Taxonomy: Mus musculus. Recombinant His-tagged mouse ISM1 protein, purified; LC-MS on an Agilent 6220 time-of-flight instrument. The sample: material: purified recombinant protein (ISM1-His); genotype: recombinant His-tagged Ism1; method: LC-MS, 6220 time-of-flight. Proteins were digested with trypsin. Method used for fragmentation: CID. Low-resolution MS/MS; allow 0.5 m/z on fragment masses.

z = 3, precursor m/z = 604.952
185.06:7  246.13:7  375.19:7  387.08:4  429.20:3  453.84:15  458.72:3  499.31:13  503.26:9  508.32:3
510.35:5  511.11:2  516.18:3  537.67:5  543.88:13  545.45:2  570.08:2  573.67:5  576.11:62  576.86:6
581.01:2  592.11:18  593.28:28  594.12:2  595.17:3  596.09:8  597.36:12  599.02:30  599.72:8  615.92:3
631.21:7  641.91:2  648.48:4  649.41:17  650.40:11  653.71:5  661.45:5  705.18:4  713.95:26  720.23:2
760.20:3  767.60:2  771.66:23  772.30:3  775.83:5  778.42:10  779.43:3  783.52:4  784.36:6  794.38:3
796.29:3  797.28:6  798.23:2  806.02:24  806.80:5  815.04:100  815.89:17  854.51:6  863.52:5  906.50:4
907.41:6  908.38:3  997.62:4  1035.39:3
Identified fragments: 246.13 (y2+), 375.19 (y3+), 503.26 (y4+), 778.42 (y6+), 906.50 (y7+), 453.84 (y7++), 510.35 (y8++), 592.11 (y9++), 649.41 (y10++), 713.95 (y11++), 771.66 (y12++), 815.04 (y13++), 543.88 (y13+++), 863.52 (y14++), 576.11 (y14+++), 185.06 (b2+), 387.08 (b4+), 516.18 (b5+), 631.21 (b6+), 794.38 (b7+), 907.41 (b8+), 1035.39 (b9+), 784.36 (b13++), 806.02 (y13-H2O++), 599.02 (precursor-H2O+++), 779.43 (y6+ iso1), 908.38 (b8+ iso1)
Candidate sequences:
1. SPSDEDYIKQFQEAR [99%]
PTMs: none
Chemical formula: C78H117N21O29
Explained intensity: 68%
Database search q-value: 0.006
Protein: Isthmin-1 (Ism1, A2ATD1)
Protein's organism: Mus musculus
Order not shown by the fragments: Q10-F11, A14-R15